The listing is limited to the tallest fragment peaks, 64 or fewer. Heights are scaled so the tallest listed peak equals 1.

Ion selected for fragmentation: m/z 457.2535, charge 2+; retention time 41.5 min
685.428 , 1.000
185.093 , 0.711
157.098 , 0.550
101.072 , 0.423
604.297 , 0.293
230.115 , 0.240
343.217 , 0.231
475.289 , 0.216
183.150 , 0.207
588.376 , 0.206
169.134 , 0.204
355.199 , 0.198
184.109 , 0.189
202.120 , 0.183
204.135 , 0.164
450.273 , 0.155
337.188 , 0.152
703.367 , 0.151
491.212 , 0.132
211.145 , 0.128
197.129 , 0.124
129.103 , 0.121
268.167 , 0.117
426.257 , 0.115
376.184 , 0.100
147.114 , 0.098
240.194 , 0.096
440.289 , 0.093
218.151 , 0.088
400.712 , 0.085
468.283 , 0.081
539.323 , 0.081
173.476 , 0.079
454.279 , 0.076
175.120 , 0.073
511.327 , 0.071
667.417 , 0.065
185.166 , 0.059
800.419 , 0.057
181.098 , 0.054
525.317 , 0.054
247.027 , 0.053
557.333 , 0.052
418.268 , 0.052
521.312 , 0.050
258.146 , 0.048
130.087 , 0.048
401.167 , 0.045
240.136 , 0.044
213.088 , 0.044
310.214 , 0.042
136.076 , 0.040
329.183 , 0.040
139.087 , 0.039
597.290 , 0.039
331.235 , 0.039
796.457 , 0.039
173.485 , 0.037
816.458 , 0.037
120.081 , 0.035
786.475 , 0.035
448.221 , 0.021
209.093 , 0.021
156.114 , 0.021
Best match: LPVLDGN[Deamidated]GK (98%)
Modifications: deamidation on N7
Monoisotopic mass: 912.4916 Da
Error: +0.9 ppm
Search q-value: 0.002
Protein: CBS domain protein/ACT domain protein (DVU_2774, Q727T0)
Residues the ladder does not order: G6-N7
Fragment assignments:
147.114: y1 +K
204.135: y2 +G
376.184: y4 +GN[Deamidated]
491.212: y5 +D
604.297: y6 +L
703.367: y7 +V
800.419: y8 +P
400.712: y8^2
211.145: b2 +LP
310.214: b3 +V
129.103: y1-H2O
130.087: y1-NH3
183.150: a2

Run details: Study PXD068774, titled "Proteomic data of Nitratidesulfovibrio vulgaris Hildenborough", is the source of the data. The sample is from Nitratidesulfovibrio vulgaris str. Hildenborough. Experimental condition: strain: Hildenborough DSM 644; material: whole cell pellet; treatment: no sulfamethoxazole; dose: 0 µM; medium: hydrogen, acetate, sulfate; time: day 31, late stationary phase; extract: tryptic digest of crude extract. Digestion: trypsin. Mass spectrometer: Orbitrap Fusion. Fragmentation method: HCD.